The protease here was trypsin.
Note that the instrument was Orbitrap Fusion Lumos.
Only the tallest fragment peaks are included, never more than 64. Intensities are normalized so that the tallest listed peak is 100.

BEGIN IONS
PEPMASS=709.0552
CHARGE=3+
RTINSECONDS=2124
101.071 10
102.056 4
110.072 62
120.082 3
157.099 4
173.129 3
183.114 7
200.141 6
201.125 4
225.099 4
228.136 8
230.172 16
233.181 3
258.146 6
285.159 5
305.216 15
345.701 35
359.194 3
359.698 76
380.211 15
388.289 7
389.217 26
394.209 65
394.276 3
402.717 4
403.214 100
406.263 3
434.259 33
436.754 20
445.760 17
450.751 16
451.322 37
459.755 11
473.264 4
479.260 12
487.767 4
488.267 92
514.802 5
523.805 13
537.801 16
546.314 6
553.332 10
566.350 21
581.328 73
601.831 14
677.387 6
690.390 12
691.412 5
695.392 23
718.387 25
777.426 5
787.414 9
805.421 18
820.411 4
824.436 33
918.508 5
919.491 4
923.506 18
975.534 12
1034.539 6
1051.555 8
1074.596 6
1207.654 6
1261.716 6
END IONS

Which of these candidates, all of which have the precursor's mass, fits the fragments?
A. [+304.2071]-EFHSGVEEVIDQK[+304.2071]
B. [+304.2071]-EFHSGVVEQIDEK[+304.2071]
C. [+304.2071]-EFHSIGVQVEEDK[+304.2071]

Answer: C
How many b and y ions does each candidate match? 7 for A, 8 for B and 20 for C.

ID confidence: 99%
Peak assignments:
- 451.322: y1
- 566.350: y2
- 695.392: y3
- 824.436: y4
- 923.506: y5
- 1051.555: y6
- 1207.654: y8
- 434.259: b1
- 581.328: b2
- 718.387: b3
- 359.698: b3^2
- 805.421: b4
- 403.214: b4^2
- 918.508: b5
- 459.755: b5^2
- 975.534: b6
- 488.267: b6^2
- 1074.596: b7
- 537.801: b7^2
- 601.831: b8^2
- 677.387: y3-H2O
- 1034.539: y6-NH3
- 787.414: b4-H2O
- 394.209: b4-H2O^2
- 450.751: b5-H2O^2
- 479.260: b6-H2O^2
- 406.263: a1
- 553.332: a2
- 690.390: a3
- 777.426: a4
- 157.099: internal-GV
- 173.129: internal-SI-CO
- 183.114: internal-SI-H2O
- 200.141: internal-VQ-CO
- 201.125: internal-SI
- 225.099: internal-HS
- 228.136: internal-VQ
- 258.146: internal-SIG
- 285.159: internal-GVQ
- 101.071: immonium Q
- 102.056: immonium E
- 110.072: immonium H
- 120.082: immonium F
- 305.216: whole tag